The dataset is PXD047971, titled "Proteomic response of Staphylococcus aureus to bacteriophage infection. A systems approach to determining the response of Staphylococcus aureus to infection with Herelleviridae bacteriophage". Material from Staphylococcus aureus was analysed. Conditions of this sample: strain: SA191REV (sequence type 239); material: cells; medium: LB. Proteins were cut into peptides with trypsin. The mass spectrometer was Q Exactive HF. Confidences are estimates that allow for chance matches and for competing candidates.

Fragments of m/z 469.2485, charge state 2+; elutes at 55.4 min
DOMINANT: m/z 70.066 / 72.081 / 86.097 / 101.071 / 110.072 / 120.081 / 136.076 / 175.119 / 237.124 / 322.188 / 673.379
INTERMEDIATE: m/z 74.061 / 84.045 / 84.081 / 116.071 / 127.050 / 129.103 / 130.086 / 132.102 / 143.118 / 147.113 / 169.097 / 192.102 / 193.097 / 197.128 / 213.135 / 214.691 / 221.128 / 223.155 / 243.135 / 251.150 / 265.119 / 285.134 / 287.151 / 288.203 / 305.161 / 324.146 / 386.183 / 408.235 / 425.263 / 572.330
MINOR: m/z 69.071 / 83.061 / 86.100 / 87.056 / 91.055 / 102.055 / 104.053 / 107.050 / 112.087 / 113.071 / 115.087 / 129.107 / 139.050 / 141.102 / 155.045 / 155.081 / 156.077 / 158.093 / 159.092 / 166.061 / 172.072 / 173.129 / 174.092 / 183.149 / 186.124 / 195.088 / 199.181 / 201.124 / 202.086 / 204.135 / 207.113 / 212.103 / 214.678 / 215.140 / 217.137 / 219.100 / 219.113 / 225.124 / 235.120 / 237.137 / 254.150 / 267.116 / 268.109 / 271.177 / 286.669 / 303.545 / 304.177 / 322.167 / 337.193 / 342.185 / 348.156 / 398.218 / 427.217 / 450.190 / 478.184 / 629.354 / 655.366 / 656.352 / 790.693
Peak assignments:
237.124,a2
86.097,imm L/I
136.076,imm Y
110.072,imm H
120.081,imm F
175.119,y1
673.379,y5
425.263,y3
74.061,a1
572.330,y4
386.183,TFH internal
288.203,y2
265.119,b2
285.134,FH internal
251.150,HL internal
408.235,y3-NH3
223.155,HL-CO internal
158.093,y1-NH3
112.087,imm R-NH3
348.156,b3-H2O
398.218,FHL internal
271.177,y2-NH3
656.352,y5-NH3
337.193,y5 2+
655.366,y5-H2O
286.669,y4 2+
Top hit: TYTFHLR - almost certain
Modified residues: none | Calculated monoisotopic mass: 936.4818 Da | Mass error: +0.7 ppm | Share of listed intensity explained: 53% | Cleavages seen: 5 of 6 | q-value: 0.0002 | Protein: Metal-staphylopine-binding protein CntA (cntA, A0A0H3JTL0) | Organism: Staphylococcus aureus | Order not shown by the fragments: T1-Y2